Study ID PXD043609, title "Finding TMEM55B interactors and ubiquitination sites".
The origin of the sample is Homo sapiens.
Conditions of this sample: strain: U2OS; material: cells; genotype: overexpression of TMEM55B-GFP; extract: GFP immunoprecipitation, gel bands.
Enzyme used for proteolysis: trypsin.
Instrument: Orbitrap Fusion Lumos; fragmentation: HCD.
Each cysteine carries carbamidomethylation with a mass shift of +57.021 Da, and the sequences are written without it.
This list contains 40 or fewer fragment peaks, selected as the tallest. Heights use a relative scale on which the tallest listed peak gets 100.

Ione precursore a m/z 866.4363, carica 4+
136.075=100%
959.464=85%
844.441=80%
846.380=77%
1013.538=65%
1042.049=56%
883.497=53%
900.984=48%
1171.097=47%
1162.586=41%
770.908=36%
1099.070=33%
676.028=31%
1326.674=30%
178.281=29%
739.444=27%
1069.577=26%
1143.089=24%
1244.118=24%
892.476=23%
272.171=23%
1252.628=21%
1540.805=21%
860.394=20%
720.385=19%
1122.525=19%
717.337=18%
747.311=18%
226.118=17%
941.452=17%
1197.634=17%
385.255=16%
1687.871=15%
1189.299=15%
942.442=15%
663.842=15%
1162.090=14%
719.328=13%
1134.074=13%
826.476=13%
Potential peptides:
1) VPMNGFAELYGSNGPQLFTIEQWGSPEKLPR, 98%
Mods: none
Elemental formula: C158H236N40O46S
Calculated mass: 3461.7078 Da
Intensity explained: 91%
Bond coverage: 19 of 30
Protein: E3 ubiquitin-protein ligase NEDD4-like (NEDD4L, Q96PU5)
Organism: Homo sapiens
Ions assigned:
136.075=100% = immonium Y
959.464=85% = b9
844.441=80% = y14++
846.380=77% = b8
1013.538=65% = y17++
1042.049=56% = y18++
883.497=53% = y8
900.984=48% = y15++
1171.097=47% = y21++
1162.586=41% = y21-NH3++
770.908=36% = y13++
1099.070=33% = y19++
676.028=31% = y17+++
1326.674=30% = y11
178.281=29% = ?
739.444=27% = y6
1069.577=26% = y9
1143.089=24% = ?
1244.118=24% = y22-NH3++
892.476=23% = y15-NH3++
272.171=23% = y2
1252.628=21% = y22++
1540.805=21% = y13
860.394=20% = ?
720.385=19% = y12++
1122.525=19% = b10
717.337=18% = b7
747.311=18% = ?
226.118=17% = internal-PQ
941.452=17% = b9-H2O
1197.634=17% = y10
385.255=16% = y3
1687.871=15% = y14
1189.299=15% = ?
942.442=15% = b9-NH3
663.842=15% = y11++
1162.090=14% = y21-H2O++
719.328=13% = ?
1134.074=13% = y20-NH3++
826.476=13% = y7